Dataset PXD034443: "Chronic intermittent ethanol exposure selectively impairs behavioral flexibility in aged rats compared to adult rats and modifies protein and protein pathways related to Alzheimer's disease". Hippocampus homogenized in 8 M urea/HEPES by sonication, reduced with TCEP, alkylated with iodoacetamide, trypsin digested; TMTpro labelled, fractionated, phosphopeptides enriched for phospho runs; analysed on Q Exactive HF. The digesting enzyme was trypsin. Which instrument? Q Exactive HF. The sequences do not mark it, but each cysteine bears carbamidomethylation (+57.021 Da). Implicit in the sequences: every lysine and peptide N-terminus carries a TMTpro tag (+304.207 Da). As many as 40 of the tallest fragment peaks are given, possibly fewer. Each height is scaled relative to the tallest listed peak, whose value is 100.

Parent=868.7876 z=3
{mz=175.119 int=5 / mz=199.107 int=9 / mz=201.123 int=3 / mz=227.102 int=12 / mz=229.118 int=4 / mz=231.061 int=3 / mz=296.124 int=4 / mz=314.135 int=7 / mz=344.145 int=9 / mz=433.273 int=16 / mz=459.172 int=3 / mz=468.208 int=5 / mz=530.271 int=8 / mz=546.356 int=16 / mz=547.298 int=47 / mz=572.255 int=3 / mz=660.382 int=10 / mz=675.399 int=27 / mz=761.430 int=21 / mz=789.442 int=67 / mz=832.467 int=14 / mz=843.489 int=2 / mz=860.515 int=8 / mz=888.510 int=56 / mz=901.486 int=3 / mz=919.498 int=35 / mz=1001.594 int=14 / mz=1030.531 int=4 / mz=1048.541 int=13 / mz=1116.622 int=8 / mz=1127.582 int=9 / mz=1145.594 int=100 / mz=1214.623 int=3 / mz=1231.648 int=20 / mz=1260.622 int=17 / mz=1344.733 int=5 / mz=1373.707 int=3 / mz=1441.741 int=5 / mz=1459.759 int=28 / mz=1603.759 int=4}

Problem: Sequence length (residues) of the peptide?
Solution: The peptide is 21 residues long.

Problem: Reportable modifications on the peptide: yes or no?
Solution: Negative.

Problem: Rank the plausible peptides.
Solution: QLENVLDDLDPESATLPAGFR
Confidence in the match: very high

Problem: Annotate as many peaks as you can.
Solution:
- 175.119: y1
- 199.107: int(PE-CO)
- 201.123: int(LD-CO)
- 227.102: int(PE)
- 229.118: int(LD)
- 231.061: int(DD)
- 296.124: int(PES-H2O)
- 314.135: int(PES)
- 344.145: int(LDD)
- 433.273: b1
- 459.172: int(DDLD)
- 530.271: y5-NH3
- 546.356: b2
- 547.298: y5
- 660.382: y6
- 675.399: b3
- 761.430: y7
- 789.442: b4
- 832.467: y8
- 860.515: a5
- 888.510: b5
- 901.486: y9-H2O
- 919.498: y9
- 1001.594: b6
- 1030.531: y10-H2O
- 1048.541: y10
- 1116.622: b7
- 1127.582: y11-H2O
- 1145.594: y11
- 1214.623: b8-NH3
- 1231.648: b8
- 1260.622: y12
- 1344.733: b9
- 1373.707: y13
- 1441.741: b10-H2O
- 1459.759: b10
- 1603.759: y15

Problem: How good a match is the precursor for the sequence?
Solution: Error +0.2 ppm vs. calculated m/z 868.7874.

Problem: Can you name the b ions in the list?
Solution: b1, b2, b3, b4, b5, b6, b7, b8, b9 and b10.

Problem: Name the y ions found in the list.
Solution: y1, y5, y6, y7, y8, y9, y10, y11, y12, y13 and y15.

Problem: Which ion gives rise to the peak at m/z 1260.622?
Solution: The identity of the m/z 1260.622 peak is y12: the last 12 residues (DPESATLPAGFR), charge 1+.